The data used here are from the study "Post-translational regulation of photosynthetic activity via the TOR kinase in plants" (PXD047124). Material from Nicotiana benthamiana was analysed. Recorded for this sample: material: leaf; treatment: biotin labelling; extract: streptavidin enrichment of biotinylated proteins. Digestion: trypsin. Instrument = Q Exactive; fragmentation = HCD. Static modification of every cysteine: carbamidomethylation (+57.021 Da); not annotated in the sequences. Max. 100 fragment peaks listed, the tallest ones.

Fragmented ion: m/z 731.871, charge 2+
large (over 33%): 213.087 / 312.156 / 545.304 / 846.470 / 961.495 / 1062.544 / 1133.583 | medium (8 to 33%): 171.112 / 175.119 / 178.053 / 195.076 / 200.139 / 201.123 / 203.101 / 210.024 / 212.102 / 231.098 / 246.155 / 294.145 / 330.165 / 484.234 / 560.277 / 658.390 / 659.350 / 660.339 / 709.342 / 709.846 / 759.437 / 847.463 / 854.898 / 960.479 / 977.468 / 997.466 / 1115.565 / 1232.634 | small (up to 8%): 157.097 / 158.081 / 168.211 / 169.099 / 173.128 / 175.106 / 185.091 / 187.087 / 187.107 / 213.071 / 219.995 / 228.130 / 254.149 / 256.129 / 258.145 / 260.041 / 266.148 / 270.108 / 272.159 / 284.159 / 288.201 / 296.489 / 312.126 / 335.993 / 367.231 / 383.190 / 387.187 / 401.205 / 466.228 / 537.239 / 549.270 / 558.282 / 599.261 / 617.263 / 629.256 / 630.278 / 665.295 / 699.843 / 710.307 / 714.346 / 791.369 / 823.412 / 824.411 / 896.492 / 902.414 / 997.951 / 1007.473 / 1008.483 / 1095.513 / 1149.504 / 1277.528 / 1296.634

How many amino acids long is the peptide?
Number of residues: 14.

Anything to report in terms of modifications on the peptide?
Modifications to report: none.

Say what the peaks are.
mz,ion
175.119,y1
246.155,y2
545.304,y5
658.390,y6
759.437,y7
846.470,y8
961.495,y9
1062.544,y10
1133.583,y11
231.098,b2
330.165,b3
401.205,b4
1115.565,y11-H2O
213.087,b2-H2O
312.156,b3-H2O
383.190,b4-H2O
203.101,a2
171.112,internal VA
173.128,internal TV-CO
201.123,internal TV
254.149,internal TVA-H2O
272.159,internal TVA
387.187,internal VATD

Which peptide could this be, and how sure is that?
ETVATDSTLPTTAR - 0.99

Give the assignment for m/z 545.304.
The ion y5 gives the peak at m/z 545.304; it corresponds to the last 5 residues (PTTAR), charge 1+.

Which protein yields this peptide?
Clustered mitochondria protein isoform X1 (LOC104238675, A0A1U7XKJ6, Nicotiana sylvestris), residues 1400 to 1413; the same sequence is also encoded elsewhere (other genes: 2).